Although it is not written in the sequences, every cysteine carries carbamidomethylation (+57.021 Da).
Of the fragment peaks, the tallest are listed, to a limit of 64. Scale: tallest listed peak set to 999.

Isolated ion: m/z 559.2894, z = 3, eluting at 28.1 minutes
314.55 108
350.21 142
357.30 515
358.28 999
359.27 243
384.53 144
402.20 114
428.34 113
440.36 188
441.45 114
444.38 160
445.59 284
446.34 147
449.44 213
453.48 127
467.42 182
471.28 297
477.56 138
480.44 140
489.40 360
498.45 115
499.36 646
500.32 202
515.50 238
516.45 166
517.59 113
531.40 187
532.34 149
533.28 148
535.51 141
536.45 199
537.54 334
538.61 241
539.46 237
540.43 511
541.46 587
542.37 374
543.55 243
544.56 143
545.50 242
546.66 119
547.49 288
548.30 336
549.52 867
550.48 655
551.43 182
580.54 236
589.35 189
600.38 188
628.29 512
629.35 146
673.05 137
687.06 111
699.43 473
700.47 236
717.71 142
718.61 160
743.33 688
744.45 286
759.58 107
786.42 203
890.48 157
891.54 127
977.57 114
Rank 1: no confident match
Observed mass: 1674.846 Da

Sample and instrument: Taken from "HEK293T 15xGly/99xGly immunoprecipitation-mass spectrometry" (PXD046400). Material from Homo sapiens was analysed. Triton X-100 lysis, soluble/insoluble fractionation, anti-HA magnetic bead immunoprecipitation, SDS-PAGE with 8 gel slices per sample, in-gel trypsin digestion; nanoAcquity C18 nanoLC, Orbitrap Elite data-dependent acquisition. The proteins had been digested by trypsin. These are CID spectra acquired on LTQ Orbitrap Elite. Fragment masses are of low resolution, good to about 0.5 m/z.